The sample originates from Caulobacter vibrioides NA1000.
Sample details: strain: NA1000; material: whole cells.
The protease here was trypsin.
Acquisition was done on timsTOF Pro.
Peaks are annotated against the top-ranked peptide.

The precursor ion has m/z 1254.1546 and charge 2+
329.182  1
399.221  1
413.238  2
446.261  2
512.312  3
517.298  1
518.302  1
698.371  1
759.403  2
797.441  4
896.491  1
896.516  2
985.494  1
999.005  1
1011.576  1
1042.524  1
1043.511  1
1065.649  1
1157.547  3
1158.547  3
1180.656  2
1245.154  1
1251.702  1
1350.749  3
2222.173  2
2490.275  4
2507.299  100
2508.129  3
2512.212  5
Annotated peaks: 446.26 -> y4+ | 517.30 -> y5+ +A | 759.40 -> y8+ +GNA | 985.49 -> y10+ +PE | 1042.52 -> y11+ +G | 1157.55 -> y12+ +N(deam) | 2222.17 -> y23+ | 399.22 -> b4+ | 512.31 -> b5+ +I | 698.37 -> b7+ +GE | 797.44 -> b8+ +V | 896.52 -> b9+ +V | 1180.66 -> b12+ +NGL | 1251.70 -> b13+ +A | 1350.75 -> b14+ +V | 329.18 -> y3-H2O+ | 1245.15 -> p-H2O++ | 2507.30 -> p+ | 413.24 -> internal GELI | 1158.55 -> y12+ M+1
Shortlist:
#1 VGELIGEVVNGLAVN(deam)GPEGNAAVEAK (0.98)
Modifications: deamidation on N15
Explained intensity: 88%
Backbone bonds with an ion: 14 of 25
Species: Caulobacter vibrioides
Order not shown by the fragments: V1-E3, G6-E7, N10-L12, P17-E18, G19-A21, V23-K26